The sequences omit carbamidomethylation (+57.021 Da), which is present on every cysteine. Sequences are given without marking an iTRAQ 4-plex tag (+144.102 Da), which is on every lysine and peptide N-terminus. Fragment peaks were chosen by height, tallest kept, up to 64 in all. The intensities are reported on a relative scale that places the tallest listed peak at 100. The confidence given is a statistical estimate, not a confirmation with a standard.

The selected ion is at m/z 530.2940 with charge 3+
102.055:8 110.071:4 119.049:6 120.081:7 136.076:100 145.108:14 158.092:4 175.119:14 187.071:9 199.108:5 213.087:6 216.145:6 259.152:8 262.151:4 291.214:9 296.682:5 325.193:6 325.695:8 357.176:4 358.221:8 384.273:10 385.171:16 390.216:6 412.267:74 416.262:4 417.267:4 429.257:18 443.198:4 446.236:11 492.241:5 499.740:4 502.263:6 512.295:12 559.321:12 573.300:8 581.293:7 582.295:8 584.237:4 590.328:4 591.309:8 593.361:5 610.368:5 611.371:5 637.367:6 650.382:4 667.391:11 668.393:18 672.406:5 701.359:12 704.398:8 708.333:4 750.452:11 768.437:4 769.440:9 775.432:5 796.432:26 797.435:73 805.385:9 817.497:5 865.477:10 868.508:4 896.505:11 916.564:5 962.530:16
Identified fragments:
ion	m/z
y(1) +R	175.119
y(2) +S	262.151
y(4) +TE	492.241
y(5) +V	591.309
y(6) +I	704.398
y(7) +A	775.432
b(3) +DLE	502.263
b(4) +A	573.300
b(5) +Q	701.359
y(1)-NH3	158.092
b(6)-H2O	796.432
imm(E)	102.055
whole tag	145.108
Peptide candidates: {"DLEAQIAIVTESR": "probable"}
Modified residues: only the fixed ones
Calculated monoisotopic mass: 1587.8590 Da
Explained intensity: 17%
Cleavages seen: 9 of 12
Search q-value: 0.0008
From protein: CDP-diacylglycerol--glycerol-3-phosphate 3-phosphatidyltransferase, mitochondrial (Pgs1, Q8BHF7)
Residues: 494-506
Taxon: Mus musculus
Stretches of unproven order: D1-E3, T10-E11

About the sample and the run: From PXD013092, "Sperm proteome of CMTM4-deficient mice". Material from Mus musculus was analysed. The sample: material: sperm; itraq mix: Cmtm4 knockout and wild type. Protease used: trypsin. Mass spectrometer used: Q Exactive.